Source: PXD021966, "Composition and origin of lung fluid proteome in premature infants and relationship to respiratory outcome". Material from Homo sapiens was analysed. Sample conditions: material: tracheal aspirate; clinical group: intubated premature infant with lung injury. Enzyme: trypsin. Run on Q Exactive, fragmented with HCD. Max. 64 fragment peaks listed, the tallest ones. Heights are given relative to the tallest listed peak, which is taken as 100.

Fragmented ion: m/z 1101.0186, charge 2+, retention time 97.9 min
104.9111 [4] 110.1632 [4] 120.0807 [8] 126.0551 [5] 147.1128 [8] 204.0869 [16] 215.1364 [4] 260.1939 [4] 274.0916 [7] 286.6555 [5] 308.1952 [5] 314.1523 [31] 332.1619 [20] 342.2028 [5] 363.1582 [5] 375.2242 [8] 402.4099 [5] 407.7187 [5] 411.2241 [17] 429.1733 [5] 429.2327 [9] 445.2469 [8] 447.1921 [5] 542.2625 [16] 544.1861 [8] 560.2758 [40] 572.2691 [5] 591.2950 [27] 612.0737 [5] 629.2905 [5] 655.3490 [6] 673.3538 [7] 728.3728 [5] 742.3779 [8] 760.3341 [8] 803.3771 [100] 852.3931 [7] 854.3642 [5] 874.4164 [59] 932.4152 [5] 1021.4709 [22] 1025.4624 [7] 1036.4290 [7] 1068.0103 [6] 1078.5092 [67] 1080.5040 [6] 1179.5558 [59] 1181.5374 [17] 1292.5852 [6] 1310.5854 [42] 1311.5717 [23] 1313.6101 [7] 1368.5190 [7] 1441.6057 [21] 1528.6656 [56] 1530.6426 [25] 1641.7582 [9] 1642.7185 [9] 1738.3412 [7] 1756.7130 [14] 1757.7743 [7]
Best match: MSILDISMMTGFAPDTDDLK 99%
PTMs: none
Chemical formula: C94H153N21O33S3
Mass error: +5.7 ppm
Bond coverage: 15 of 19
Neutral mass: 2200.023 Da
Peptide ends: one end was not made by the enzyme
Order taken from the database: M1-I3, P14-D15, T16-D17
Annotated peaks:
m/z 120.0807: immonium F
m/z 147.1128: y1
m/z 260.1939: y2
m/z 314.1523: b3-18
m/z 332.1619: b3
m/z 342.2028: int. ILD
m/z 375.2242: y3
m/z 429.2327: int. SILD
m/z 445.2469: b4
m/z 447.1921: int. DISM
m/z 542.2625: b5-18
m/z 544.1861: int. PDTDD
m/z 560.2758: b5
m/z 591.2950: y5
m/z 655.3490: b6-18
m/z 673.3538: b6
m/z 742.3779: b7-18
m/z 803.3771: y7
m/z 874.4164: y8
m/z 1021.4709: y9
m/z 1078.5092: y10
m/z 1179.5558: y11
m/z 1292.5852: y12-18
m/z 1310.5854: y12
m/z 1441.6057: y13
m/z 1528.6656: y14
m/z 1641.7582: y15